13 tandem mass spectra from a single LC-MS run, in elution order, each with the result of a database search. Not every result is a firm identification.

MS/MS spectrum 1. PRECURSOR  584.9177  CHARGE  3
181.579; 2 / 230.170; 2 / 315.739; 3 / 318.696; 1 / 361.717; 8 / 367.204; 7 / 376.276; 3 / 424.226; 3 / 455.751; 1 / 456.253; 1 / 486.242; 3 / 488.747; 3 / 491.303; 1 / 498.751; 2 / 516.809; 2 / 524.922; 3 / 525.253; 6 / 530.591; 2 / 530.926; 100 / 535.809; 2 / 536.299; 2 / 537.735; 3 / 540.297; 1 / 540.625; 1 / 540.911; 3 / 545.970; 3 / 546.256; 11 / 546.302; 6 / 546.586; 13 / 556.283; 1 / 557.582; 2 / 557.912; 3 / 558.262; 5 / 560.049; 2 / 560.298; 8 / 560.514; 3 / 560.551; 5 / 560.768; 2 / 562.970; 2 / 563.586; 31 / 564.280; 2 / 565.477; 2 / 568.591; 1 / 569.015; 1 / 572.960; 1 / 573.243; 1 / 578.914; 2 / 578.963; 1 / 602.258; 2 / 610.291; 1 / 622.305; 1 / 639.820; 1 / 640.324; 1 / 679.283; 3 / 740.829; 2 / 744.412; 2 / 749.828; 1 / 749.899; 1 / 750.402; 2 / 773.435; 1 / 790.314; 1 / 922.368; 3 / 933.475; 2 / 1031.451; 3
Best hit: (+229.16)-RMFS(+79.97)NEENM(+15.99)NR
Conf.: high
Elemental formula: C64[13C]4H111N21[15N]O26PS2
Precursor mass error: -0.6 ppm
Matched intensity: 22%
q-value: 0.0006
Species: Plasmodium falciparum
Peak annotations:
- 230.17: whole tag
- 367.20: b(4)-98^2
- 424.23: b(5)-98^2
- 486.24: y(4)-64
- 488.75: b(6)-98^2
- 537.74: b(6)^2
- 563.59: precursor-64^3
- 578.91: precursor-18^3
- 602.26: b(7)^2
- 610.29: b(8)-98^2
- 679.28: y(5)
- 740.83: b(10)-98^2
- 790.31: y(6)-18
- 922.37: y(7)

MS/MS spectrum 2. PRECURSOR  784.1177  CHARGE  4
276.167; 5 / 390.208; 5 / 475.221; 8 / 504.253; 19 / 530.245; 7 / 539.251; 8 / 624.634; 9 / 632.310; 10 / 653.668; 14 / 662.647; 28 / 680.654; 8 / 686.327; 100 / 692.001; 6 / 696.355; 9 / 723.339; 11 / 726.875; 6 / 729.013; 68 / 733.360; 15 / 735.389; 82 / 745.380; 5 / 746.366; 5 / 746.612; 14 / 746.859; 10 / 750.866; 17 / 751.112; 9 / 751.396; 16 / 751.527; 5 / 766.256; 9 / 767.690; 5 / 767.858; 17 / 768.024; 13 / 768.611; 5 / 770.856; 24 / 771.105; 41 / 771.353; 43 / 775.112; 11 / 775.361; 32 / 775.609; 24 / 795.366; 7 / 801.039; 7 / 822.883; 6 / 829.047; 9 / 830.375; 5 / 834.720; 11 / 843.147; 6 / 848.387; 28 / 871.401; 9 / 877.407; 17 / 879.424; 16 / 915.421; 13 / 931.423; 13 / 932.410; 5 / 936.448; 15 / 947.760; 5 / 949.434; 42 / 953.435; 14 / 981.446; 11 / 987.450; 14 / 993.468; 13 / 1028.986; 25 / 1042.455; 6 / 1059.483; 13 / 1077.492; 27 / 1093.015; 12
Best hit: (+229.16)-STS(+79.97)HINLHNTTEINNAQTDTQNNTR
Conf.: low
Runners-up: (+229.16)-S(+79.97)TSHINLHNTTEINNAQTDTQNNTR [very low]; (+229.16)-ST(+79.97)SHINLHNTTEINNAQTDTQNNTR [very low]
The fragments leave the site open.
Species: Plasmodium falciparum
Peak annotations, taking the likeliest candidate:
- 276.17: y(2)
- 390.21: y(3)
- 475.22: b(6)^2
- 504.25: y(4)
- 530.25: y(9)-18^2
- 539.25: y(9)^2
- 624.63: b(14)^3
- 632.31: y(5)
- 662.65: b(15)^3
- 686.33: b(16)^3
- 729.01: b(17)^3
- 733.36: y(6)
- 801.04: b(19)^3
- 822.88: b(12)^2
- 830.38: y(7)-18
- 834.72: b(20)^3
- 848.39: y(7)
- 877.41: b(21)^3
- 879.42: b(13)^2
- 915.42: b(22)^3
- 931.42: b(6)-18
- 932.41: b(6)-17
- 936.45: b(14)^2
- 949.43: b(6)
- 953.44: b(23)^3
- 993.47: b(15)^2
- 1028.99: b(16)^2
- 1059.48: y(9)-18
- 1077.49: y(9)
- 1093.02: b(17)^2

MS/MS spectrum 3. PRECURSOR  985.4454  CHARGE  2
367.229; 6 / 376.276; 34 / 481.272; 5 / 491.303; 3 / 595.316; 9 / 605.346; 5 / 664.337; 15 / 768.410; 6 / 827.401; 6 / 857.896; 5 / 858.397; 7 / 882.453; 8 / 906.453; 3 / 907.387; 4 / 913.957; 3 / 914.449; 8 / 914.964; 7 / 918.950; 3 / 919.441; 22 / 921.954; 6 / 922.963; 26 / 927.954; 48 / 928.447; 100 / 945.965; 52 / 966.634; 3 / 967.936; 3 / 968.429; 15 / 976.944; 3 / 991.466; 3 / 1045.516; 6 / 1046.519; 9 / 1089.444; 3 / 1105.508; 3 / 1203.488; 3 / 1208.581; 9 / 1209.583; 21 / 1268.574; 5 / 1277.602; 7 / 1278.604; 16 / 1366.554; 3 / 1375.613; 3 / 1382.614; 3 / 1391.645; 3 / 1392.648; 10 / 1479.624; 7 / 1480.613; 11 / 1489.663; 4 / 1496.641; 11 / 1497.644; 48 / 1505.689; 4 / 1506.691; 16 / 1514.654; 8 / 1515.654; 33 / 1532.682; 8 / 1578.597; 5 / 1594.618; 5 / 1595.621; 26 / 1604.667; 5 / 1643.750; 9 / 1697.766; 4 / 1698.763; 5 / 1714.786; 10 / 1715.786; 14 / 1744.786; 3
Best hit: (+229.16)-HNNS(+79.97)YYNYNDK(+229.16)
Conf.: very high
Elemental formula: C78[13C]8H123N20[15N]2O29P
Precursor mass error: -0.5 ppm
Matched intensity: 19%
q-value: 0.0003
Species: Plasmodium falciparum
Peak annotations:
- 367.23: b(1)
- 376.28: y(1)
- 481.27: b(2)
- 491.30: y(2)
- 595.32: b(3)
- 605.35: y(3)
- 664.34: b(4)-98
- 768.41: y(4)
- 827.40: b(5)-98
- 882.45: y(5)
- 1045.52: y(6)
- 1208.58: y(7)
- 1277.60: y(8)-98
- 1391.65: y(9)-98
- 1496.64: b(10)-98
- 1505.69: y(10)-98
- 1594.62: b(10)

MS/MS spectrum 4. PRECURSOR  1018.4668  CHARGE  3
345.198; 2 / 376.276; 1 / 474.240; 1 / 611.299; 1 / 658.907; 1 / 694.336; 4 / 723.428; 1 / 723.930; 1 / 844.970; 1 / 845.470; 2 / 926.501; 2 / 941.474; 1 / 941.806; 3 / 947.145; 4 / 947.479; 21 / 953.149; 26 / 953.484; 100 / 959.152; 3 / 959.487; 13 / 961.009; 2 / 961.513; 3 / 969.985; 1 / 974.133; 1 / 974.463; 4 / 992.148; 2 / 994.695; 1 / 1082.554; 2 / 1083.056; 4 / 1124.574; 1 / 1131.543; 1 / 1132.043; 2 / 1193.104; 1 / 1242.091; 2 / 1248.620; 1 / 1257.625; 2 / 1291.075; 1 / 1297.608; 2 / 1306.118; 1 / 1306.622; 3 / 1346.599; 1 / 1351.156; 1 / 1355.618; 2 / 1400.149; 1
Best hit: (+229.16)-DEHT(+79.97)NES(+79.97)YNEENNINQK(+229.16)K(+229.16)
Conf.: high
Elemental formula: C113[13C]12H198N31[15N]3O50P2
Precursor mass error: +0.0 ppm
Matched intensity: 16%
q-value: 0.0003
Species: Plasmodium falciparum
Peak annotations:
- 345.20: b(1)
- 376.28: y(1)
- 474.24: b(2)
- 611.30: b(3)
- 658.91: y(7)^2
- 694.34: b(4)-98
- 723.43: y(8)^2
- 723.93: y(8)^2 13C
- 844.97: y(10)^2
- 845.47: y(10)^2 13C
- 926.50: y(11)^2
- 961.01: y(12)-98^2
- 961.51: y(12)-98^2 13C
- 1082.55: y(14)-98^2
- 1083.06: y(14)-98^2 13C
- 1131.54: y(14)^2
- 1132.04: y(14)^2 13C
- 1306.12: y(17)-98^2
- 1306.62: y(17)-98^2 13C
- 1346.60: y(17)-17^2

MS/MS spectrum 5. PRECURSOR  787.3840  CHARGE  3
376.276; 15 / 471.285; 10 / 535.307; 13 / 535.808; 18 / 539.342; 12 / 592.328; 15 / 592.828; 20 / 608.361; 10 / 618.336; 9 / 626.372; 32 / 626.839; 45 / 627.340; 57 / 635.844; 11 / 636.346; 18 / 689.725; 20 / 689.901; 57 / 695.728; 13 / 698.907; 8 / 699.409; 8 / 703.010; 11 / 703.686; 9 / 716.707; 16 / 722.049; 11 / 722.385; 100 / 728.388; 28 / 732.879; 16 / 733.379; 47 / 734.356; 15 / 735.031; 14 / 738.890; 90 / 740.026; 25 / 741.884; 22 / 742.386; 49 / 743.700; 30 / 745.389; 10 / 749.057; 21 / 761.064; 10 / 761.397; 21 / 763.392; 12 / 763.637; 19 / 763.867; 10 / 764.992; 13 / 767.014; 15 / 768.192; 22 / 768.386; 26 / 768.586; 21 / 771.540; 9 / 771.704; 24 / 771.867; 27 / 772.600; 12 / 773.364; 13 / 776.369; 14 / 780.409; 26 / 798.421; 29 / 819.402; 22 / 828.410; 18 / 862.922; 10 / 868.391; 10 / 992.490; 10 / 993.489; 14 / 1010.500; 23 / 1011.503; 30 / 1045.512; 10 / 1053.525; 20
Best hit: (+229.16)-SK(+229.16)HEENS(+79.97)PDGDSYK(+229.16)
Conf.: very high
Elemental formula: C89[13C]12H158N22[15N]3O37P
Precursor mass error: +0.0 ppm
Matched intensity: 23%
Species: Plasmodium falciparum
Peak annotations:
- 376.28: y(1)
- 535.31: b(5)^2
- 539.34: y(2)
- 592.33: b(6)^2
- 592.83: b(6)^2 13C
- 608.36: y(3)-18
- 626.37: y(3)
- 626.84: b(7)-98^2
- 627.34: b(7)-98^2 13C
- 732.88: b(9)-98^2
- 780.41: y(5)-18
- 798.42: y(5)
- 992.49: y(7)-18
- 1010.50: y(7)

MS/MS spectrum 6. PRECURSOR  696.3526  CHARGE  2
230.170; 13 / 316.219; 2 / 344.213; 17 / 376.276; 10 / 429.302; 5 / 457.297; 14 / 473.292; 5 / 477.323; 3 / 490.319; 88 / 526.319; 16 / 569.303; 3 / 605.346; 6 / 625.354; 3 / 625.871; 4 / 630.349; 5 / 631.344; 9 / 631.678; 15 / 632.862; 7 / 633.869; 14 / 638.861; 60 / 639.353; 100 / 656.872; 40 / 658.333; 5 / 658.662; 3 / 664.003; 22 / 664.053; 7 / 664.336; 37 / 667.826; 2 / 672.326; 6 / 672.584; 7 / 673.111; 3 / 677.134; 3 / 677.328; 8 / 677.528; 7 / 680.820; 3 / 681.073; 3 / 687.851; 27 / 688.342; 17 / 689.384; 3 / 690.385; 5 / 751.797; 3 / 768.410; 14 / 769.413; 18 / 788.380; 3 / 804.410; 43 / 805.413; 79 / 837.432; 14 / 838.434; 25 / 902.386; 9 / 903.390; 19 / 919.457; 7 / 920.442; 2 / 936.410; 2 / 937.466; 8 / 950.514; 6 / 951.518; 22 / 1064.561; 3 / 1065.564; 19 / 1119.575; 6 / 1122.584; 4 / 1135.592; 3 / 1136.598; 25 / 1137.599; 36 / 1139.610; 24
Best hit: (+229.16)-NLS(+79.97)YDNK(+229.16)
Conf.: low
Runners-up: (+229.16)-NIS(+79.97)YDNK(+229.16) [low]
Leucine and isoleucine cannot be told apart here.
Peak annotations, taking the likeliest candidate:
- 230.17: whole tag
- 316.22: a(1)
- 344.21: b(1)
- 376.28: y(1)
- 429.30: a(2)
- 457.30: b(2)
- 473.29: y(2)-17
- 490.32: y(2)
- 526.32: b(3)-98
- 605.35: y(3)
- 689.38: b(4)-98
- 768.41: y(4)
- 804.41: b(5)-98
- 837.43: y(5)-98
- 902.39: b(5)
- 950.51: y(6)-98

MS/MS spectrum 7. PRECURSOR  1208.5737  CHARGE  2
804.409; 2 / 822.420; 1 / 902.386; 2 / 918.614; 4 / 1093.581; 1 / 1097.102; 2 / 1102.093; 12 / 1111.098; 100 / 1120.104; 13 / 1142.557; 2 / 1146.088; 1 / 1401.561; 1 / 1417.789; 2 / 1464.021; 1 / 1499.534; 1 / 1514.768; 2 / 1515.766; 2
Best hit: (+229.16)-LYNS(+79.97)DS(+79.97)QGEDANK(+229.16)K(+229.16)
Conf.: low
Peak annotations:
- 804.41: b(5)-98
- 902.39: b(5)
- 918.61: y(4)
- 1514.77: y(9)
- 1515.77: y(9) 13C

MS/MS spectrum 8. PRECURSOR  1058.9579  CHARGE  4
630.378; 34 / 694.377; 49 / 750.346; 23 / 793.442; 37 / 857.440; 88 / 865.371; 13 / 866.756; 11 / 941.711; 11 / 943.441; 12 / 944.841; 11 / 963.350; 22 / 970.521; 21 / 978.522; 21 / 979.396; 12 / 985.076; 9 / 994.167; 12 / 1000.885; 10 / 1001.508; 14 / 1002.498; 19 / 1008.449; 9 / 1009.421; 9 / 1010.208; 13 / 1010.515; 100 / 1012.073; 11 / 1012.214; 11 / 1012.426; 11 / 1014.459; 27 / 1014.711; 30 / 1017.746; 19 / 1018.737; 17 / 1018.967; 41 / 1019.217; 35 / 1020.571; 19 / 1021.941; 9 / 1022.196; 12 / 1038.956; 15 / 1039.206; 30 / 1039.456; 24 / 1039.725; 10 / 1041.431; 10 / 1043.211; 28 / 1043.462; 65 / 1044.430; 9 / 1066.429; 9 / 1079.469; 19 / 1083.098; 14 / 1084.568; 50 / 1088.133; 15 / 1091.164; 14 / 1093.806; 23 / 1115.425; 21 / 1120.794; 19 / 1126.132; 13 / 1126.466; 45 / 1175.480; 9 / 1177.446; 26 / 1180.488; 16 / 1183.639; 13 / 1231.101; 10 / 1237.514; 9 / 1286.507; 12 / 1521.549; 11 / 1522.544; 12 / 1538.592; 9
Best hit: (+229.16)-NYC(+57.02)T(+79.97)DVDNDDDHNINDNINHNNNVNIYGNM(+15.99)K(+229.16)
Conf.: very high
Elemental formula: C164[13C]8H261N50[15N]2O67PS2
Precursor mass error: +0.5 ppm
Matched intensity: 45%
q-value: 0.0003
Species: Plasmodium falciparum
Peak annotations:
- 630.38: y(4)-64
- 694.38: y(4)
- 750.35: b(4)-98
- 793.44: y(5)-64
- 857.44: y(5)
- 865.37: b(5)-98
- 963.35: b(5)
- 970.52: y(6)
- 979.40: b(22)^3
- 1000.89: b(14)^2
- 1002.50: y(15)^2
- 1020.57: y(7)-64
- 1066.43: b(16)-98^2
- 1079.47: b(7)-98
- 1084.57: y(7)
- 1115.43: b(16)^2
- 1126.13: b(26)^3
- 1126.47: b(26)^3 13C
- 1177.45: b(7)
- 1180.49: b(27)^3
- 1183.64: y(8)
- 1237.51: b(29)^3
- 1286.51: b(30)^3
- 1521.55: b(10)
- 1522.54: b(10) 13C
- 1538.59: b(11)-98

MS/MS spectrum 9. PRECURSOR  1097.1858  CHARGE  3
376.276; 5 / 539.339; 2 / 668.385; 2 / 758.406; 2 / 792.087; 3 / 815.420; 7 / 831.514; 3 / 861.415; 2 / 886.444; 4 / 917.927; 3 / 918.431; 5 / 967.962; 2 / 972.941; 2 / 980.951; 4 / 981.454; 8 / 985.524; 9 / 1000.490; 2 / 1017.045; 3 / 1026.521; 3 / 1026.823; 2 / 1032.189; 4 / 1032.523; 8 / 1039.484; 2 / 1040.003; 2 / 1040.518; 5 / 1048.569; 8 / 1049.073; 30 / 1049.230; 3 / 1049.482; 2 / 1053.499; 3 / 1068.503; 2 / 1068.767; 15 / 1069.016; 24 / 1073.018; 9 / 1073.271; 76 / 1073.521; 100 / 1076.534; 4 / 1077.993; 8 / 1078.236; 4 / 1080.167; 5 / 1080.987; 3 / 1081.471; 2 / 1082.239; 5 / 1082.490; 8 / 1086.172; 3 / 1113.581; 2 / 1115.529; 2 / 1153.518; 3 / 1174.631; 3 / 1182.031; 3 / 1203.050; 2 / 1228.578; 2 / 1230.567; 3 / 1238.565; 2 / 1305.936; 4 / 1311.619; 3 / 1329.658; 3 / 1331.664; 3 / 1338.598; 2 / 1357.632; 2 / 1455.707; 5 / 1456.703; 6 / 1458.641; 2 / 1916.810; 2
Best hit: (+229.16)-GQDNLENNNQVNNNYDTQGIM(+15.99)EYK(+229.16)
Conf.: high
Elemental formula: C131[13C]8H215N37[15N]2O51S
Precursor mass error: -0.1 ppm
Matched intensity: 12%
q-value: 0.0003
Species: Plasmodium falciparum
Peak annotations:
- 376.28: y(1)
- 539.34: y(2)
- 668.39: y(3)
- 815.42: y(4)
- 886.44: b(6)
- 917.93: y(13)^2
- 918.43: y(13)^2 13C
- 985.52: y(6)
- 1000.49: b(7)
- 1113.58: y(7)
- 1228.58: b(9)
- 1329.66: y(9)
- 1455.71: b(11)
- 1456.70: b(11) 13C

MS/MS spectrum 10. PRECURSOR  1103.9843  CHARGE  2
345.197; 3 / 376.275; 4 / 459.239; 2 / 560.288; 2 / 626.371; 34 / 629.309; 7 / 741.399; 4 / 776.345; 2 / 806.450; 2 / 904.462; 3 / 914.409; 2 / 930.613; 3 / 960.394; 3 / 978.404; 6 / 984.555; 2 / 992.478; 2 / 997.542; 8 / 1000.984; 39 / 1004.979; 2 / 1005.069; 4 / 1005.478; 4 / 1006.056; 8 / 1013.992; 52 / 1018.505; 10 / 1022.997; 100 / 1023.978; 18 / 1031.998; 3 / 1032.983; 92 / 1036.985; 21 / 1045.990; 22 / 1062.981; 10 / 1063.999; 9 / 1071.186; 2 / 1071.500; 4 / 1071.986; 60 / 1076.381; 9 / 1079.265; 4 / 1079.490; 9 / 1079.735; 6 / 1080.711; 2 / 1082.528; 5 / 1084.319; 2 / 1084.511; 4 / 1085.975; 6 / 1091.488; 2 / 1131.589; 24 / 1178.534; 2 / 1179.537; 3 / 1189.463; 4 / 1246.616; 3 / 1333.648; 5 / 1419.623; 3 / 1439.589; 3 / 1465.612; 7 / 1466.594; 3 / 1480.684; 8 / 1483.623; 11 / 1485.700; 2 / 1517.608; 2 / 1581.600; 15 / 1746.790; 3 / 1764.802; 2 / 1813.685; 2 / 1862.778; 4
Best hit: (+229.16)-DNTS(+79.97)M(+15.99)SDINYDSYK(+229.16)
Conf.: very high
Elemental formula: C84[13C]8H142N19[15N]2O37PS
Precursor mass error: -0.1 ppm
Matched intensity: 32%
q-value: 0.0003
Species: Plasmodium falciparum
Peak annotations:
- 345.20: b(1)
- 376.28: y(1)
- 459.24: b(2)
- 560.29: b(3)
- 626.37: y(3)
- 629.31: b(4)-98
- 741.40: y(4)
- 776.35: b(5)-98
- 904.46: y(5)
- 978.40: b(7)-98
- 1018.51: y(6)
- 1071.99: precursor-64^2
- 1076.38: b(7)
- 1091.49: b(8)-98
- 1131.59: y(7)
- 1189.46: b(8)
- 1246.62: y(8)
- 1333.65: y(9)
- 1480.68: y(10)
- 1483.62: b(11)-98
- 1517.61: b(11)-64
- 1581.60: b(11)
- 1764.80: y(13)-98
- 1813.69: b(13)-18
- 1862.78: y(13)

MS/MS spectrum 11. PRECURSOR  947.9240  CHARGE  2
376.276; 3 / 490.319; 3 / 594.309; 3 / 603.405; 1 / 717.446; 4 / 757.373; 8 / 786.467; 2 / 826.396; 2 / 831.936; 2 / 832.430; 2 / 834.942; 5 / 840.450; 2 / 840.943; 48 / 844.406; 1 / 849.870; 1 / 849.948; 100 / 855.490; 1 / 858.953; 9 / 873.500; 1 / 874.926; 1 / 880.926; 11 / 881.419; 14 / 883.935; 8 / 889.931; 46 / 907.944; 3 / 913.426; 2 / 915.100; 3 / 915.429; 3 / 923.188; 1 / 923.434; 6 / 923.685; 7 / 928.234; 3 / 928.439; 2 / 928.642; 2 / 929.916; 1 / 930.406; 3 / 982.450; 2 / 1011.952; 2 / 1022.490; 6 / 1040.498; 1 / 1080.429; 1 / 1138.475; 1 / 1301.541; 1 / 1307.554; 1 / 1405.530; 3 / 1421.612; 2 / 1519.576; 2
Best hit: (+229.16)-SYNYSS(+79.97)S(+79.97)NINK(+229.16)
Conf.: low
Runners-up: (+229.16)-SYNYS(+79.97)SS(+79.97)NINK(+229.16) [low]
The fragments leave the site open.
Species: Plasmodium falciparum
Peak annotations, taking the likeliest candidate:
- 376.28: y(1)
- 490.32: y(2)
- 594.31: b(3)
- 603.41: y(3)
- 717.45: y(4)
- 757.37: b(4)
- 786.47: y(5)-98
- 826.40: b(5)-18
- 844.41: b(5)
- 913.43: b(6)-98
- 1040.50: y(7)-98
- 1080.43: b(7)-98
- 1138.48: y(7)
- 1301.54: y(8)
- 1307.55: b(9)-98
- 1405.53: b(9)
- 1519.58: b(10)

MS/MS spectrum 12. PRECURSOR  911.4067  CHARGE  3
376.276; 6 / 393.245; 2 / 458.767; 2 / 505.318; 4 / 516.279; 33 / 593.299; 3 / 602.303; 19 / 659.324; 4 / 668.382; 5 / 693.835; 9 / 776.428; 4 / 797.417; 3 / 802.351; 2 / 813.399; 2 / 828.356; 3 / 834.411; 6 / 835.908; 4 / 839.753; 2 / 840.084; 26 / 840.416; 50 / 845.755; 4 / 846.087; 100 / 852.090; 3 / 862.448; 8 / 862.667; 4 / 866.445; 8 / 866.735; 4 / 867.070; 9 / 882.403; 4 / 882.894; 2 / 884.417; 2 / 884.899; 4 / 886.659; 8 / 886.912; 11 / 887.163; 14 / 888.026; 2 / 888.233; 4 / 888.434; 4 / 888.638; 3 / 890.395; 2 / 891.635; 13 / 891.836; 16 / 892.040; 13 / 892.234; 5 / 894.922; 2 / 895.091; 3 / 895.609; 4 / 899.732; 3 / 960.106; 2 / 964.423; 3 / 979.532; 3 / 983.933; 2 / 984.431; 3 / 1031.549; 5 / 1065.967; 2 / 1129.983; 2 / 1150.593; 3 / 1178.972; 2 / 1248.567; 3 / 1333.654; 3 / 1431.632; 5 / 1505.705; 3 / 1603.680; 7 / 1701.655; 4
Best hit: (+229.16)-RNATLMDGDNS(+79.97)GNLS(+79.97)EYEK(+229.16)
Conf.: very high
Elemental formula: C101[13C]8H178N28[15N]2O45P2S
Precursor mass error: +0.6 ppm
Matched intensity: 31%
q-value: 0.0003
Species: Plasmodium falciparum
Peak annotations:
- 376.28: y(1)
- 393.25: b(5)^2
- 458.77: b(6)^2
- 505.32: y(2)
- 516.28: b(7)^2
- 593.30: b(9)-18^2
- 602.30: b(9)^2
- 659.32: b(10)^2
- 668.38: y(3)
- 693.84: b(11)-98^2
- 797.42: y(4)
- 802.35: y(12)-98^2
- 828.36: b(13)^2
- 835.91: b(14)-98^2
- 866.45: y(5)-98
- 884.90: b(14)^2
- 964.42: y(5)
- 979.53: y(6)-98
- 983.93: b(16)-98^2
- 984.43: b(16)-98^2 13C
- 1031.55: b(7)
- 1129.98: b(18)-98^2
- 1150.59: y(8)-98
- 1178.97: b(18)^2
- 1248.57: y(8)
- 1431.63: y(10)-98
- 1603.68: y(12)-98
- 1701.66: y(12)

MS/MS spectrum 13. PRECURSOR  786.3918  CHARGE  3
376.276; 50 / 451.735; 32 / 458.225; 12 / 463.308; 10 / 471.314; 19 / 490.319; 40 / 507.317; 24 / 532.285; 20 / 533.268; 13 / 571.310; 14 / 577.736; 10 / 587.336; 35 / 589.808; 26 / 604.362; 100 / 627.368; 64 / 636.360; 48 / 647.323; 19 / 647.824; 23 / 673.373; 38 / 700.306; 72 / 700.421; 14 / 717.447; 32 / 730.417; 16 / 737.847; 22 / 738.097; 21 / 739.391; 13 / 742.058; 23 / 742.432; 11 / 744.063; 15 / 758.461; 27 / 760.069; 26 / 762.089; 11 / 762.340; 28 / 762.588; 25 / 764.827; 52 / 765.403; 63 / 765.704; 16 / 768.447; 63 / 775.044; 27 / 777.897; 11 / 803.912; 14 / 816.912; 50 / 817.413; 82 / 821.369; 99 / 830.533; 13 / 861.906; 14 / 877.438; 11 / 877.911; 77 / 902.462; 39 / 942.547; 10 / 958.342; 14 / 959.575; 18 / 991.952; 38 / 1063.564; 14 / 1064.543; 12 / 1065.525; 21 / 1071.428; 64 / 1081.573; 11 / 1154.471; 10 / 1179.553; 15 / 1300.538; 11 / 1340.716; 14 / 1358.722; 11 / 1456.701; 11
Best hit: (+229.16)-GALSS(+79.97)PLEDLYHEEMK(+229.16)
Conf.: moderate
Runners-up: (+229.16)-GALS(+79.97)SPLEDLYHEEMK(+229.16) [very low]
The fragments leave the site open.
Species: Plasmodium falciparum
Peak annotations, taking the likeliest candidate:
- 376.28: y(1)
- 451.74: y(5)^2
- 471.31: b(3)
- 507.32: y(2)
- 533.27: y(6)^2
- 589.81: y(7)^2
- 627.37: b(5)-98
- 636.36: y(3)
- 647.32: y(8)^2
- 647.82: y(8)^2 13C
- 765.40: y(4)
- 816.91: y(11)^2
- 817.41: y(11)^2 13C
- 902.46: y(5)
- 991.95: y(14)-17^2
- 1065.53: y(6)
- 1081.57: b(9)-98
- 1179.55: b(9)

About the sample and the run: Biological source: Plasmodium falciparum 3D7. Saponin-lysed schizont pellets, urea lysis, LysC/trypsin digestion, TMT10plex labelling and pooling, SMOAC (TiO2 then Fe-NTA) phosphopeptide enrichment, basic reversed-phase fractionation; Orbitrap Eclipse with HCD MS2 or SPS-MS3 acquisition. The digest was prepared with trypsin. The measurements used Orbitrap Eclipse as the mass spectrometer and CID for fragmentation.